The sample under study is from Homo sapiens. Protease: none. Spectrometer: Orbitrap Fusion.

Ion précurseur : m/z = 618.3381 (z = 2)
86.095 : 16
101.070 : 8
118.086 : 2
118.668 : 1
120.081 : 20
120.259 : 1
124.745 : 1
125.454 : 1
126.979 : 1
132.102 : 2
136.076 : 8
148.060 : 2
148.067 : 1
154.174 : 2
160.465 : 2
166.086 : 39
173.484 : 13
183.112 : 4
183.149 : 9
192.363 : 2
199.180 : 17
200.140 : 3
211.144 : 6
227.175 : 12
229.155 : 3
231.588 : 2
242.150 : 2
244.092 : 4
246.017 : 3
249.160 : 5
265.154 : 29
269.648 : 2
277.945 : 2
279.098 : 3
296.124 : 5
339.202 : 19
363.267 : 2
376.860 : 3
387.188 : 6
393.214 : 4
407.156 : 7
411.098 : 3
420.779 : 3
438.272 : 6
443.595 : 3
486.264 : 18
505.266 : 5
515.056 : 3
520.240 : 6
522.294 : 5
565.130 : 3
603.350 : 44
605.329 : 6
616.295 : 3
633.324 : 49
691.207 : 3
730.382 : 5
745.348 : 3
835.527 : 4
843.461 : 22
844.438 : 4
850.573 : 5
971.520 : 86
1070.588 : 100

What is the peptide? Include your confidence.
LLYDQPLQVF
Est. probability: 0.99

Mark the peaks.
{"Imm-L/I": 86.10, "Imm-Q": 101.07, "Imm-F": 120.08, "Imm-Y": 136.08, "y(1)": 166.09, "internal-PL-CO": 183.15, "a(2)": 199.18, "internal-PL": 211.14, "b(2)": 227.18, "internal-LQ": 242.15, "internal-DQ": 244.09, "y(2)": 265.15, "internal-YD": 279.10, "internal-QPL": 339.20, "y(3)": 393.21, "internal-YDQ": 407.16, "internal-PLQV": 438.27, "b(4)": 505.27, "internal-LYDQ": 520.24, "y(5)": 603.35, "a(5)": 605.33, "b(5)-NH3": 616.30, "b(5)": 633.32, "b(6)": 730.38, "b(7)": 843.46, "b(8)": 971.52, "b(9)": 1070.59}

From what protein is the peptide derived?
Erbin (ERBIN, Q96RT1), residues 918 to 927.